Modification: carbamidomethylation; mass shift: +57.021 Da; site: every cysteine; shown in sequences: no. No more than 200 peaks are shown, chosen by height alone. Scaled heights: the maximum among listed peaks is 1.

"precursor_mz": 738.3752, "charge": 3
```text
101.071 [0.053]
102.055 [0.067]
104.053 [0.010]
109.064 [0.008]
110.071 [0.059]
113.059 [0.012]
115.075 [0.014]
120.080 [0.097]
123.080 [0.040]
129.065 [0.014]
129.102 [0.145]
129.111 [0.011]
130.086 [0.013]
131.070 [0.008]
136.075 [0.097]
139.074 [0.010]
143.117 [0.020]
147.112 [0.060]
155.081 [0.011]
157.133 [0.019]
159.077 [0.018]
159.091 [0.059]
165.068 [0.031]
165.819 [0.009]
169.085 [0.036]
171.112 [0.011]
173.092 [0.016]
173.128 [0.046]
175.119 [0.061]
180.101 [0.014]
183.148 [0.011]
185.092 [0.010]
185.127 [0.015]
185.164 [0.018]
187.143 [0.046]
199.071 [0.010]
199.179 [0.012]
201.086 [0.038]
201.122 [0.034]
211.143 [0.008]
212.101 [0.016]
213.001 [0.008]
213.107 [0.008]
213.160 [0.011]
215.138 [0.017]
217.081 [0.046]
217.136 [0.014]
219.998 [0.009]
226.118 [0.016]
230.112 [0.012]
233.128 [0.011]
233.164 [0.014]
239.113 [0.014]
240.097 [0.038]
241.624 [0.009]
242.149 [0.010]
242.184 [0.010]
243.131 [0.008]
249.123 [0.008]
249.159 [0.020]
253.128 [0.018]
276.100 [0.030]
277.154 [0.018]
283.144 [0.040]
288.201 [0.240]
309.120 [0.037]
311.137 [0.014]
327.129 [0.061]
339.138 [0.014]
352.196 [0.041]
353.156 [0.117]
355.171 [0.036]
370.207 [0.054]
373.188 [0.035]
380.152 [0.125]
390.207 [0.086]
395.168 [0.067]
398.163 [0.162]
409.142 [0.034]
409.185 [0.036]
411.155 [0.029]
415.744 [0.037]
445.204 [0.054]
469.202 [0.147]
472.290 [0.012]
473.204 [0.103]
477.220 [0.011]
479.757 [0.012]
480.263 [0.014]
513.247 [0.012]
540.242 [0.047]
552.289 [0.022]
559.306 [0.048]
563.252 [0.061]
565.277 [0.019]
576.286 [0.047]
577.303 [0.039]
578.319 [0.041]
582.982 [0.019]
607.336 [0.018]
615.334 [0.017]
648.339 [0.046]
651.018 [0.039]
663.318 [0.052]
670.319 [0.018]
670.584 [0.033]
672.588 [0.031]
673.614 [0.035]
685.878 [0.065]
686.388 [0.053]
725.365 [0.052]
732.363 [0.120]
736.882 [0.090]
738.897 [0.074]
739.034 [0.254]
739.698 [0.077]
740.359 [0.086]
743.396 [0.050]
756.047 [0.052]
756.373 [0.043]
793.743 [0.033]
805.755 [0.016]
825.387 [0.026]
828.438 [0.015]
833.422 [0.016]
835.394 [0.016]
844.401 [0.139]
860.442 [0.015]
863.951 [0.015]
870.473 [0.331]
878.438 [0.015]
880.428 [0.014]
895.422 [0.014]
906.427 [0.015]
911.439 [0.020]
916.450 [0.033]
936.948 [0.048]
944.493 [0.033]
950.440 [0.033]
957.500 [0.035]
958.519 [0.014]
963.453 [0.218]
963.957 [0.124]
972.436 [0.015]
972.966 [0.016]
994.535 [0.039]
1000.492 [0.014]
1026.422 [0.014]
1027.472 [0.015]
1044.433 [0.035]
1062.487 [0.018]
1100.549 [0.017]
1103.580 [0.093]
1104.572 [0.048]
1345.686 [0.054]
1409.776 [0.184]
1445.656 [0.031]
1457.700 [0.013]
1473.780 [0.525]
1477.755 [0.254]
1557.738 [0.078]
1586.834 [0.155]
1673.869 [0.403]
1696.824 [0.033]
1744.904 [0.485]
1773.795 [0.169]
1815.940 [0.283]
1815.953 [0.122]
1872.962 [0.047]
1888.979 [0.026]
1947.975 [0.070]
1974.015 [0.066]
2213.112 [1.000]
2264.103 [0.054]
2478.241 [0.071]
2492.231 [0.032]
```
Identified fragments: y1 +R = 175.119 | y2 +L = 288.201 | y7++ = 415.744 | y10++ +PID = 578.319 | y12++ +SK = 685.878 | y13++ +D = 743.396 | y14 +T = 1586.834 | y15 +S = 1673.869 | y16 +A = 1744.904 | y17 +A = 1815.953 | y19 +SA = 1974.015 | b2 +[Gln->pyro-Glu]-QQ = 240.097 | b3 +S = 327.129 | b4 +A = 398.163 | b5 +A = 469.202 | b6 +A = 540.242 | b19++ = 963.453 | y15-H2O++ = 828.438 | y16-H2O++ = 863.951 | b3-H2O = 309.120 | b4-H2O = 380.152 | a2 = 212.101 | precursor-H2O+++ = 732.363 | precursor = 2213.112 | internal-SAA = 230.112 | immonium Q = 101.071 | immonium R = 129.111 | b19++ isotope = 963.957
Assignment: [Gln->pyro-Glu]-QQSAAASTDSKPIDASRLDLR, 99%
Calculated monoisotopic mass: 2212.1084 Da
Bond coverage: 12 of 20
From protein: Aminoacyl tRNA synthase complex-interacting multifunctional protein 1 (Aimp1, P31230)
Order not shown by the fragments: Q1-Q2, S10-K11, P12-D14, A15-D19

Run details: The study's record names Homo sapiens and Mus musculus. Sample details: method: HCD, Orbitrap MS/MS peak list (MaxQuant). Proteolytic enzyme: trypsin. Multiply charged fragments may be listed at their singly charged m/z, since the data were charge-deconvoluted.